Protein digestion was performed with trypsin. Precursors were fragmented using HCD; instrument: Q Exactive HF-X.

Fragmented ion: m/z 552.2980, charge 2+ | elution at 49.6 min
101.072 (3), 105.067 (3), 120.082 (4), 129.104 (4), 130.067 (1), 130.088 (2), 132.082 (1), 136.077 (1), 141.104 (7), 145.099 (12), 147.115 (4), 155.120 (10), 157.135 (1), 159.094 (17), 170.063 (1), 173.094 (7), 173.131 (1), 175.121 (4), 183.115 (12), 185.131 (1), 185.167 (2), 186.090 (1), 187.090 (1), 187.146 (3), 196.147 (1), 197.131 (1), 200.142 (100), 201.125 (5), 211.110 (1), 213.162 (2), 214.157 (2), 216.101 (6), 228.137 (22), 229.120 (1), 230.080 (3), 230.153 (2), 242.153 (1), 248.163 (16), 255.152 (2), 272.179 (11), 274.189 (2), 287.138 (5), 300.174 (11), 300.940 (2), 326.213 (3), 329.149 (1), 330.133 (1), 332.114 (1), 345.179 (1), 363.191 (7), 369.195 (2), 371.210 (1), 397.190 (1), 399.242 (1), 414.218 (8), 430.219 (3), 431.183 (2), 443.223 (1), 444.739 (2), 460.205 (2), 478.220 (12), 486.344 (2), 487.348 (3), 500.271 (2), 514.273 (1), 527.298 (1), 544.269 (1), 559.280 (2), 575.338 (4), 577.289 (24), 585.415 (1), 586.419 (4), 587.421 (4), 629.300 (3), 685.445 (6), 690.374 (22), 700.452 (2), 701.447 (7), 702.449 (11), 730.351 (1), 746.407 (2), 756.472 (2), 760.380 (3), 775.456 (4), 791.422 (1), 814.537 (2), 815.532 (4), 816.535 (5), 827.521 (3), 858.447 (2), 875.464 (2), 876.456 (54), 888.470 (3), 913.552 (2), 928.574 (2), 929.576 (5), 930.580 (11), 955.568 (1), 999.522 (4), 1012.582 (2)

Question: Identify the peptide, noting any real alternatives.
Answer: {"NIWIVDDTK": "99%"}

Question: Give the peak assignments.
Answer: y1-H2O 129.104; y1-NH3 130.088; y1 147.115; imm. W 159.094; IV-CO internal 185.167; a2 200.142; b2-NH3 211.110; IV internal 213.162; b2 228.137; y2-H2O 230.153; y2 248.163; IW-CO internal 272.179; IW internal 300.174; VDD internal 330.133; DDT internal 332.114; y3-H2O 345.179; y3 363.191; b3-NH3 397.190; WIV internal 399.242; b3 414.218; y7-NH3++ 430.219; VDDT internal 431.183; y4-H2O 460.205; y4 478.220; WIVD internal 514.273; b4 527.298; y5-H2O 559.280; y5 577.289; y6 690.374; y7-H2O 858.447; y7 876.456